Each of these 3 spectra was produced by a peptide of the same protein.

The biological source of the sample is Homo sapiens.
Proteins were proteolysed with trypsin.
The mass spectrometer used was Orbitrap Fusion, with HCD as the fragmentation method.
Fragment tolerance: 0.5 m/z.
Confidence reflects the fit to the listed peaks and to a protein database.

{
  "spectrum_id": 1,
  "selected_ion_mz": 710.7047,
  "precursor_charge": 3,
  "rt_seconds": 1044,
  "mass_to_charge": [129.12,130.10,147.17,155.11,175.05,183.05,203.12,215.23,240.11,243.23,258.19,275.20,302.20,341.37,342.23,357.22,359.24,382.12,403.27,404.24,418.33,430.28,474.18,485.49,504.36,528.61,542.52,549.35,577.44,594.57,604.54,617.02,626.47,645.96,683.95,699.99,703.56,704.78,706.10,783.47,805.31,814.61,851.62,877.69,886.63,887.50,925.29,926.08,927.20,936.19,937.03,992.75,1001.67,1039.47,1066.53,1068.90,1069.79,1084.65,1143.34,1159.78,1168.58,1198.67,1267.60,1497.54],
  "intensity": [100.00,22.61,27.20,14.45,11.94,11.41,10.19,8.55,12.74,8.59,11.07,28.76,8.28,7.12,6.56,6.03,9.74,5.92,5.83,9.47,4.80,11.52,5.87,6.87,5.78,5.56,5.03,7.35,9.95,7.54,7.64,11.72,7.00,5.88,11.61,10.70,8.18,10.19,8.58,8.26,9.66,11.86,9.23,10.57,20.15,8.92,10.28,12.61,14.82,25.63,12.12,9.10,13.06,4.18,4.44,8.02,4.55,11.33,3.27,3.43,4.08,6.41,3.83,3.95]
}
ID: KMVAFNNQIDHEVTVEKK
Certainty: 0.99
Interpreted peaks: 129.12 [y1-H2O], 147.17 [y1], 243.23 [b2-NH3], 258.19 [y2-NH3], 275.20 [y2], 341.37 [b3-H2O], 359.24 [b3], 403.27 [b7++], 404.24 [y3], 430.28 [b4], 549.35 [a5], 577.44 [b5], 604.54 [y5], 703.56 [y6], 704.78 [precursor-H2O+++], 805.31 [b7], 814.61 [b14++], 877.69 [y15-H2O++], 886.63 [y15++], 927.20 [y16-H2O++], 936.19 [y16++], 992.75 [b17++ or y17-H2O++], 1001.67 [y17++], 1066.53 [y9-H2O], 1084.65 [y9]

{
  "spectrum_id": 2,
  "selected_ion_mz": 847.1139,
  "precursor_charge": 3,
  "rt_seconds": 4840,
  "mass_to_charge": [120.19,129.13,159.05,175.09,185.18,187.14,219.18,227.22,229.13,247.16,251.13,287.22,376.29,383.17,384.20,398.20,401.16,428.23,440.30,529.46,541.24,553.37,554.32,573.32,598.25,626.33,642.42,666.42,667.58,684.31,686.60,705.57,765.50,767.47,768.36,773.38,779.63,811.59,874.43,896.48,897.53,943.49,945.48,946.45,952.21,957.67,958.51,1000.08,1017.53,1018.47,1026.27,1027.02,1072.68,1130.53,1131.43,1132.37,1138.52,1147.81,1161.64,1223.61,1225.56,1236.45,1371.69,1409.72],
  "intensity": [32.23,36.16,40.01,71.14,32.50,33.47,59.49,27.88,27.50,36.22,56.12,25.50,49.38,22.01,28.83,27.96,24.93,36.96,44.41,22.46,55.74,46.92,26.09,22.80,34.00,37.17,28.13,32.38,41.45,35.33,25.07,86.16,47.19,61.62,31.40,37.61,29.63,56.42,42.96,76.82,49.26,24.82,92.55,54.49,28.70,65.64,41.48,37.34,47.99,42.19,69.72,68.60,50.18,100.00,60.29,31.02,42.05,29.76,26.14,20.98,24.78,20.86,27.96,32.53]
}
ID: FVELHFDELPSSELETILHKR
Certainty: 0.99
Interpreted peaks: 120.19 [immonium F], 175.09 [y1], 219.18 [a2], 229.13 [b2-H2O], 247.16 [b2], 376.29 [b3], 384.20 [y6++], 440.30 [y3], 553.37 [y4], 626.33 [b5], 666.42 [y5], 705.57 [y12++], 767.47 [y6], 768.36 [y6 M+1], 773.38 [b6], 896.48 [y7], 897.53 [y7 M+1], 957.67 [y16++], 1017.53 [b8], 1026.27 [y17++], 1130.53 [b9], 1131.43 [b9 M+1], 1138.52 [y9], 1225.56 [y10], 1409.72 [y12]

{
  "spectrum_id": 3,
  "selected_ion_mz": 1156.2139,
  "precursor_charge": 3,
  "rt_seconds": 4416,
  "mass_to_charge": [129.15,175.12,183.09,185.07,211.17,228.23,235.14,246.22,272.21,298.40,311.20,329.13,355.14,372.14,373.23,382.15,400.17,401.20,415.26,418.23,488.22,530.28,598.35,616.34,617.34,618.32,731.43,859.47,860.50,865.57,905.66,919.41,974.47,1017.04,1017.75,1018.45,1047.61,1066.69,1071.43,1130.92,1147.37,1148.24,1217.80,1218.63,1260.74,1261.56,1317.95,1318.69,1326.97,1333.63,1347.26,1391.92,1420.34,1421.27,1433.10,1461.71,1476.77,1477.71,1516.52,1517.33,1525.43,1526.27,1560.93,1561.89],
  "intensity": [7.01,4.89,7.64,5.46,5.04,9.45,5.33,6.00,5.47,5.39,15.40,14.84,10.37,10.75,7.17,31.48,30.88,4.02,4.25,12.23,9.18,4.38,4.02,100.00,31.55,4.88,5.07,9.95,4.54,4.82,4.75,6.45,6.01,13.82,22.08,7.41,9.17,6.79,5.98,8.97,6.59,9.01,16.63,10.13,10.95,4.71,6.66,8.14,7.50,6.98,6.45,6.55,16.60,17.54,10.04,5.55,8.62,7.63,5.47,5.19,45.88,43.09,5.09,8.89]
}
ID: SGTTAPLGFDEMEVEIQTVKTEEDQDPRTDK
Certainty: 0.99
Interpreted peaks: 129.15 [y1-H2O], 228.23 [b3-H2O], 246.22 [b3], 329.13 [b4-H2O], 400.17 [b5-H2O], 401.20 [b5-H2O M+1], 418.23 [b5], 598.35 [y5-H2O], 616.34 [y5], 617.34 [y5 M+1], 731.43 [y6], 859.47 [y7], 860.50 [y7 M+1], 974.47 [y8], 1130.92 [y19++], 1260.74 [y21++], 1333.63 [y11], 1391.92 [y23++], 1420.34 [y24++], 1461.71 [y12], 1476.77 [y25++], 1525.43 [y26++]

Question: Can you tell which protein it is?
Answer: Midasin (MDN1, Q9NU22).